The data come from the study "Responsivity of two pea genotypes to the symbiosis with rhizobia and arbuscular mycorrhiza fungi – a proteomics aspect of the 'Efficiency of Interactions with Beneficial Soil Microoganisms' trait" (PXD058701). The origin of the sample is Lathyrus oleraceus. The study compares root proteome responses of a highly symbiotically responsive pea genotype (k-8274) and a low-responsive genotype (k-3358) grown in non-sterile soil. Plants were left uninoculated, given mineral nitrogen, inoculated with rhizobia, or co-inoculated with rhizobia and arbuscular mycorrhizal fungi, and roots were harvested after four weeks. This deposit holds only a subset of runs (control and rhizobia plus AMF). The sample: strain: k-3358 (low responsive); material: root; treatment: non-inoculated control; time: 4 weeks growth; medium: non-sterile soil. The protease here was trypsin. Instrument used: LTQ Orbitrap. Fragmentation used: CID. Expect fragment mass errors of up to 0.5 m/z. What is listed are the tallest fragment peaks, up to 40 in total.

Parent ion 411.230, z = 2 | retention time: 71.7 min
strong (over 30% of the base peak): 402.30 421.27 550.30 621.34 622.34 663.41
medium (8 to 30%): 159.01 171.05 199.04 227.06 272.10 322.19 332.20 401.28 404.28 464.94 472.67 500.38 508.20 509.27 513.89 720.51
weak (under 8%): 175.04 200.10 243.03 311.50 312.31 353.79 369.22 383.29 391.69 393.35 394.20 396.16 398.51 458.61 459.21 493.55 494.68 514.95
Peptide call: TGLEVFR, probability 99%
Modified residues: none; Formula: C37H60N10O11; Theoretical neutral mass: 820.4443 Da; Cleavages seen: 6 of 6; Measured neutral mass: 820.445 Da; Stretches of unproven order: none
Identified fragments:
ion	m/z
y1	175.04
y2	322.19
y3	421.27
y4	550.30
y5	663.41
y5^2	332.20
y6	720.51
b2	159.01
b3	272.10
b4	401.28
b5	500.38
y3-NH3	404.28
b4-H2O	383.29
precursor-H2O^2	402.30